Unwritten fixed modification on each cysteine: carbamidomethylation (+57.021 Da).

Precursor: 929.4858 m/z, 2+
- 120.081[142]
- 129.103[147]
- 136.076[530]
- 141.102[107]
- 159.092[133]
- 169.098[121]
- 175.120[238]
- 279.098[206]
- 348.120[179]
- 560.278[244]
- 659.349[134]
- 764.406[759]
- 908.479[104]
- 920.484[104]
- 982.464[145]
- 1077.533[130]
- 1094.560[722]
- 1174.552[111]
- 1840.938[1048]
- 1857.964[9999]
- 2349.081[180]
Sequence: RATGVFYALDLGGTNFR
Reliability: 60%
Peak assignments:
ion	m/z
imm(F)	120.081
imm(Y)	136.076
y(1)	175.120
y(7)	764.406
precursor-H2O^2+	920.484
b(10)-NH3	1077.533
b(10)	1094.560
precursor	1857.964

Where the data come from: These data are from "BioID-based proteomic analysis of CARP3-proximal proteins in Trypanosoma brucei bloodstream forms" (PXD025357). Sample: Trypanosoma brucei. Recorded for this sample: material: cells; time: bloodstream form. Digestion protease: trypsin. Mass spectrometer: Q Exactive. Multiply charged fragments may be listed at their singly charged m/z, since the data were charge-deconvoluted.